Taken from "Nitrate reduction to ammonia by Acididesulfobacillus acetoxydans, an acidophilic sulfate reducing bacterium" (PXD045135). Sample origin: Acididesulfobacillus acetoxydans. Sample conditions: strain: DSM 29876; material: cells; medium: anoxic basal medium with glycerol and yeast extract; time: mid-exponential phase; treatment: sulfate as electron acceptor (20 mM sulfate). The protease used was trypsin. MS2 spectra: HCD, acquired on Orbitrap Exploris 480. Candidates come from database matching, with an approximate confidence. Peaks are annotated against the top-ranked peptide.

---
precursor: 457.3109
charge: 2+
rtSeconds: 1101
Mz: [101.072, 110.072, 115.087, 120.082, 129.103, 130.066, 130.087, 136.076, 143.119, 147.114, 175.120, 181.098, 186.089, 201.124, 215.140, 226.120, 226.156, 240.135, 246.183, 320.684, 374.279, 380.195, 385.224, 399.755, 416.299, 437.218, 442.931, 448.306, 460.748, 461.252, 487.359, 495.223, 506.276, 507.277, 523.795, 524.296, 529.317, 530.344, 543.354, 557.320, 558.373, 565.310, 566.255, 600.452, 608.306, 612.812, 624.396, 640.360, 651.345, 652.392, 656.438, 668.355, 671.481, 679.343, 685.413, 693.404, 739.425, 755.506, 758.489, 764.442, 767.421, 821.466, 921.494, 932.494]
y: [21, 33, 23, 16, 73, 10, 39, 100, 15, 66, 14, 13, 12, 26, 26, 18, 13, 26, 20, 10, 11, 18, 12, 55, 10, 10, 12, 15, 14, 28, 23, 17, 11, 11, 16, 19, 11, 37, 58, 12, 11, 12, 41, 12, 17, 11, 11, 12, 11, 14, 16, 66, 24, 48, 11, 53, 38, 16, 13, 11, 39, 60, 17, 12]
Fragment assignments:
- 147.11: y1+ +K
- 246.18: y2+ +V
- 374.28: y3+ +K
- 487.36: y4+ +I
- 600.45: y5+ +L
- 671.48: y6+ +A
- 129.10: y1-H2O+
- 130.09: y1-NH3+
- 215.14: a2+
- 448.31: precursor-H2O++
Assignment: ELALIKVK - firm
Mods: none | Theoretical neutral mass: 912.6008 Da | Error: +7.0 ppm | Matched intensity: 20% | Bond coverage: 6 of 7 | Protein: Acetolactate synthase small subunit (DEACI_2361, A0A8S0WP53) | Residues: 85-92 | Precursor neutral mass: 912.607 Da | Order not fixed by the main ion series: E1-L2
Likely co-fragmented peptide: VADLHEIPQGAYNIRK [z=4] - y3+ 416.30, y4+ 530.34, y5+ 693.40, y6+ 764.44, y7+ 821.47